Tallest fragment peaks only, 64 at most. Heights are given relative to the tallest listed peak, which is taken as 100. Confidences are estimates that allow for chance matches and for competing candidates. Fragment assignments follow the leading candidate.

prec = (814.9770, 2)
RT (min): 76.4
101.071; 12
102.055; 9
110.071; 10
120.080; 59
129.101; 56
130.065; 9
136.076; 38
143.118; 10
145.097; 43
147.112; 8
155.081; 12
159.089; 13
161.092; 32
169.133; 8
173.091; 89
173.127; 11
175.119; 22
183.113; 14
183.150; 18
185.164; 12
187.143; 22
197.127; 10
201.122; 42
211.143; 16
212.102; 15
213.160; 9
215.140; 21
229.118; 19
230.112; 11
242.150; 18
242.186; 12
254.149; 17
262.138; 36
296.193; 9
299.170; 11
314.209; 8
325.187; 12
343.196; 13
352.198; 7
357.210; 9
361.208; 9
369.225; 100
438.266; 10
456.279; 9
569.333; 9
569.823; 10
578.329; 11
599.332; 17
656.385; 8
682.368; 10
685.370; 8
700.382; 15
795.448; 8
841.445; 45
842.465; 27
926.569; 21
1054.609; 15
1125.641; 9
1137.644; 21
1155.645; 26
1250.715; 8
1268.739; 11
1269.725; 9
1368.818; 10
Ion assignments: 101.071 (immonium Q) | 102.055 (immonium E) | 161.092 (y2) | 242.186 (b2) | 262.138 (y3) | 343.196 (y4-H2O) | 357.210 (b3) | 361.208 (y4) | 456.279 (y5-H2O) | 569.333 (b10-H2O++) | 569.823 (b10-NH3++) | 578.329 (b10++) | 599.332 (b5) | 682.368 (b6-H2O) | 685.370 (y7-H2O) | 700.382 (b6) | 795.448 (b7-H2O) | 926.569 (b8) | 1054.609 (b9) | 1137.644 (b10-H2O) | 1155.645 (b10) | 1250.715 (b11-H2O) | 1268.739 (b11)
Suggested sequence: LKDLETLLQTIVTAA
Estimated confidence: confident
Close rivals: none
Modifications: none | Theoretical neutral mass: 1627.9396 Da | From protein: Haloacid dehalogenase-like hydrolase domain-containing protein At4g39970 (At4g39970, Q680K2) | Protein positions: 302-316 | Taxon: Arabidopsis thaliana

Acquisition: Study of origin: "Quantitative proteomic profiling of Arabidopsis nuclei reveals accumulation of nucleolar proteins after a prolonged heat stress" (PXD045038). The analysed material came from Arabidopsis thaliana. Sample details: strain: Col-0; material: seedling nuclei; time: 15-day-old seedlings; medium: MS medium with 1% sucrose; extract: nuclear protein extract. The digesting enzyme was trypsin. Instrument | Q Exactive Plus.